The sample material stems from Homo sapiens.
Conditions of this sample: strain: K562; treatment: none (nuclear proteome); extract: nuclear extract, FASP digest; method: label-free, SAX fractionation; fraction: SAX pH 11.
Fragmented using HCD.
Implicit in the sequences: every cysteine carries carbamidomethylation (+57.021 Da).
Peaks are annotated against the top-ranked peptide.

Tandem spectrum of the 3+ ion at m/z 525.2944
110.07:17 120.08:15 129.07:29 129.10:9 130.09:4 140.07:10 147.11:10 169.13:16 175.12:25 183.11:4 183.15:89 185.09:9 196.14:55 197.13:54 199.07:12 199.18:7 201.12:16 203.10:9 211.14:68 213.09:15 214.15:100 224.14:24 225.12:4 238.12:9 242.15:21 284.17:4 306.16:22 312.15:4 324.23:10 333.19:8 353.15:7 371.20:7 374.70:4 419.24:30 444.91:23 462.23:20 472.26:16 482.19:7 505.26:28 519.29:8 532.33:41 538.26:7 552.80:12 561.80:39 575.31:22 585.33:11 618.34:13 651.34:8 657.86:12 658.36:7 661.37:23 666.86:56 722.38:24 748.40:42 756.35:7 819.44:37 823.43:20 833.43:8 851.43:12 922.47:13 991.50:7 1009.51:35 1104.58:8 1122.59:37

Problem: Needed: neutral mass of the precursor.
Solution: In daltons, 1572.861, from (m/z − 1.00728) × 3.

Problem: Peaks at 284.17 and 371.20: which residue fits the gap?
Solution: Measured gap 87.03 versus residue mass 87.03: a match to serine (S).

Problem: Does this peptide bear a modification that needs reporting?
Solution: No, there is none to report.

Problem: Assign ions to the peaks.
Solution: 147.11 [y1 +K]; 284.17 [y2 +H]; 371.20 [y3 +S]; 472.26 [y4 +T]; 585.33 [y5 +L]; 722.38 [y6 +H]; 851.43 [y7 +E]; 922.47 [y8 +A]; 1009.51 [y9 +S]; 505.26 [y9 2+]; 1122.59 [y10 +I]; 561.80 [y10 2+]; 618.34 [y11 2+ +I]; 666.86 [y12 2+ +P]; 444.91 [y12 3+]; 242.15 [b2 +QI]; 129.10 [y1-H2O]; 130.09 [y1-NH3]; 833.43 [y7-H2O]; 991.50 [y9-H2O]; 1104.58 [y10-H2O]; 552.80 [y10-H2O 2+]; 657.86 [y12-H2O 2+]; 658.36 [y12-NH3 2+]; 224.14 [b2-H2O]; 225.12 [b2-NH3]; 214.15 [a2]; 519.29 [prec-H2O 3+]; 183.11 [int(IS-H2O)]; 183.15 [int(IP-CO)]; 201.12 [int(IS)]; 211.14 [int(IP)]; 324.23 [int(IPI)]; 110.07 [imm. H]

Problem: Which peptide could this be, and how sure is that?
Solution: QIPIISAEHLTSHK [near certain]